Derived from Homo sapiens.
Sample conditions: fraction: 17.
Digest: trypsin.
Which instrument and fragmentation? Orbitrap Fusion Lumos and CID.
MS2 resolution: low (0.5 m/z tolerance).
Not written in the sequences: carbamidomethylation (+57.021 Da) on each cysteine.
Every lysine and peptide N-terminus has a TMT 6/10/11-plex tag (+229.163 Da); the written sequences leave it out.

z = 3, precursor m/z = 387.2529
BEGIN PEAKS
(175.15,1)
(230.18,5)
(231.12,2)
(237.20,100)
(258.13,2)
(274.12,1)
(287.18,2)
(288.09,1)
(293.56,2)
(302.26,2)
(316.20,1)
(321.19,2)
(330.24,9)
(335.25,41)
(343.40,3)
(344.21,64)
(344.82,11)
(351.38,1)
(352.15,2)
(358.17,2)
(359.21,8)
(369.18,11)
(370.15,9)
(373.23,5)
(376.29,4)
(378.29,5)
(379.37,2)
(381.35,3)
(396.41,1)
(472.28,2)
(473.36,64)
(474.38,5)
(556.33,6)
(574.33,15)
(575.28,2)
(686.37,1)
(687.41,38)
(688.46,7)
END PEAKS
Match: SLGSLPK
Probability: 0.60
Runners-up: none of these [0.40]
Neutral mass: 1158.737 Da
Peak annotations: 237.20 [y2^2], 335.25 [b5-18^2], 344.21 [b5^2], 358.17 [y1-18], 359.21 [y1-17], 376.29 [y1], 381.35 [prec-18^3], 473.36 [y2], 474.38 [y2 13C], 556.33 [b4-18], 574.33 [b4], 575.28 [b4 13C], 687.41 [b5], 688.46 [b5 13C]